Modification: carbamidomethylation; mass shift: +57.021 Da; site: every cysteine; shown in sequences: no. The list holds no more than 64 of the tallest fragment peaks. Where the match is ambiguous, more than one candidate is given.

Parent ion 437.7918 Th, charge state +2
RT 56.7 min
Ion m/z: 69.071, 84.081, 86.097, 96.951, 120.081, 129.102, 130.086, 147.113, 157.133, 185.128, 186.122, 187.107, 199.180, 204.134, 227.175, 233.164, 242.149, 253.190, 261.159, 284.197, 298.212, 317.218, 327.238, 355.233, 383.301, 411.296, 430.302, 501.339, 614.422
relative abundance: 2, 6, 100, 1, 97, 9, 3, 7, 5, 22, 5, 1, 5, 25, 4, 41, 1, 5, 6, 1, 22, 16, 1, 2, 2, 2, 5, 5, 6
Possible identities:
- FILALLGK	confident
Modifications: none
Formula: C44H75N9O9
Monoisotopic mass: 873.5688 Da
Precursor mass error: +0.3 ppm
Share of listed intensity explained: 97%
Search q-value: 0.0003
Peak annotations:
84.081  imm K-NH3
86.097  imm L/I
120.081  imm F
129.102  y1-H2O
130.086  y1-NH3
147.113  y1
157.133  LA-CO internal
185.128  LA internal
186.122  y2-H2O
187.107  y2-NH3
199.180  IL-CO internal
204.134  y2
227.175  IL internal
233.164  a2
261.159  b2
284.197  LLG internal
298.212  ILA internal
317.218  y3
355.233  ALLG internal
411.296  ILAL internal
430.302  y4
501.339  y5
614.422  y6

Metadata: Protease: trypsin. Peptides were fragmented with HCD.